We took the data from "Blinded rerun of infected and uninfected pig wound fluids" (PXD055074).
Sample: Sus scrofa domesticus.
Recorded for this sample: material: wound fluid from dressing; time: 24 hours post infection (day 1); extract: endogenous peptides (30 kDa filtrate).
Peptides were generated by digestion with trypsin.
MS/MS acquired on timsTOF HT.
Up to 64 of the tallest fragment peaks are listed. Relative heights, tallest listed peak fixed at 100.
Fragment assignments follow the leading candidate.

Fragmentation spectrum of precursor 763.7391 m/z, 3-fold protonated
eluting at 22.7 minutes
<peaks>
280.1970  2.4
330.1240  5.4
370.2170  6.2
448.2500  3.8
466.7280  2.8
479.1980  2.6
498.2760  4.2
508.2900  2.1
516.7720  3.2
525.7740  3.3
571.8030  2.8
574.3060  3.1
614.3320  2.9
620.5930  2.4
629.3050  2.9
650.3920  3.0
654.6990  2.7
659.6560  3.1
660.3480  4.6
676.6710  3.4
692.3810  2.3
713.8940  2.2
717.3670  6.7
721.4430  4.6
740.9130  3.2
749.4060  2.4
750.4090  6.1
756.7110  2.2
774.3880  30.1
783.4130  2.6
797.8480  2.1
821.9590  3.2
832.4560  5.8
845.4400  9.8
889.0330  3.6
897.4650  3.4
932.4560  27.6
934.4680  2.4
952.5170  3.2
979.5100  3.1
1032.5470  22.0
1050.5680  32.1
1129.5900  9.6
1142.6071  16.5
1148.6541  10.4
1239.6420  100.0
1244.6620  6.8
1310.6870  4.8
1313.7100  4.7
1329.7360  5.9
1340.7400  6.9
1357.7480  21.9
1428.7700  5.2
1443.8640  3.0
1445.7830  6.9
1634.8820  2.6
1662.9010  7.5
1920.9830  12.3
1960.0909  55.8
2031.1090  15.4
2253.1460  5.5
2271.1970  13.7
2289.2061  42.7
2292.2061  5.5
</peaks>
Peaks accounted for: 1239.6420: y12; 1960.0909: y19; 2289.2061: precursor; 1050.5680: b10; 774.3880: y7; 932.4560: y9; 1032.5470: b10-H2O; 1357.7480: b13; 1142.6071: y11; 2031.1090: y20; 1920.9830: b19; 845.4400: y8; 1129.5900: b11-H2O; 1662.9010: y16; 1340.7400: b13-NH3; 1244.6620: b12; 717.3670: y6; 330.1240: b3; 1310.6870: y13; 660.3480: y5; 525.7740: b10++; 516.7720: b10-H2O++; 979.5100: b9; 574.3060: b11++; 614.3320: b12-NH3++; 466.7280: y9++; 571.8030: y11++; 783.4130: b7; 749.4060: b15-H2O++; 713.8940: b14-H2O++
Peptide call: EEAPSLRPVAPPISAGGYQPRP, probability 99%
Mods: none
Chemical formula: C102H161N29O31
Calculated monoisotopic mass: 2288.1913 Da
Explained intensity: 76%
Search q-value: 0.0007
Measured neutral mass: 2288.195 Da
Termini: one end was not made by the enzyme
Residues whose order the peaks leave open: P4-L6, P8-V9, Y18-Q19, P20-P22